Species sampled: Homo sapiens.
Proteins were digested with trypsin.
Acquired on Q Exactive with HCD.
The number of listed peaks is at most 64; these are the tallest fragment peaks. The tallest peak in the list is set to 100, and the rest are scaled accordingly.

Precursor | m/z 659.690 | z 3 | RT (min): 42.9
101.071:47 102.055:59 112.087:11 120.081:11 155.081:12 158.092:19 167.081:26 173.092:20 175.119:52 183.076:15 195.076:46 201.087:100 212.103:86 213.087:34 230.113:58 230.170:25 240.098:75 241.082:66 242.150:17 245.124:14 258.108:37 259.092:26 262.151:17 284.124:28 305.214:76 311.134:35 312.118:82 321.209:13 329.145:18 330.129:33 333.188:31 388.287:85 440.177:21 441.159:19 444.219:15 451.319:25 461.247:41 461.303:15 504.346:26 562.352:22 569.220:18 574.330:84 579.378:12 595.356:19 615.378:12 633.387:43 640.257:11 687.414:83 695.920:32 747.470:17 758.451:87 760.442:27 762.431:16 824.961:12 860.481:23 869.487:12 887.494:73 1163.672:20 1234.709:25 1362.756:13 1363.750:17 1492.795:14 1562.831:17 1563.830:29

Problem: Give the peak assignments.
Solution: 175.119: y1 +R; 262.151: y2 +S; 333.188: y3 +A; 461.247: y4 +Q; 574.330: y5 +L; 687.414: y6 +L; 758.451: y7 +A; 887.494: y8 +E; 695.920: y10++ +AK[TMTpro]; 760.442: y11++ +E; 824.961: y12++ +E; 860.481: y13++ +A; 258.108: b2 +QE; 329.145: b3 +A; 158.092: y1-NH3; 245.124: y2-NH3; 444.219: y4-NH3; 869.487: y8-H2O; 240.098: b2-H2O; 241.082: b2-NH3; 311.134: b3-H2O; 312.118: b3-NH3; 440.177: b4-H2O; 441.159: b4-NH3; 569.220: b5-H2O; 640.257: b6-H2O; 101.071: a1; 230.113: a2; 173.092: int. EA-CO; 183.076: int. EA-H2O; 201.087: int. EA; 242.150: int. LQ; 259.092: int. EE; 330.129: int. EAE; 504.346: int. AK[TMTpro]; 562.352: int. K[TMTpro]E; 615.378: int. EAK[TMTpro]-H2O; 633.387: int. EAK[TMTpro]; 762.431: int. EEAK[TMTpro]; 102.055: immonium E; 112.087: immonium R-NH3; 305.214: tag ion

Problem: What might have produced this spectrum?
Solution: QEAEEAK[TMTpro]EALLQASR
Confidence in the match: very high, 99%
Alternatives: none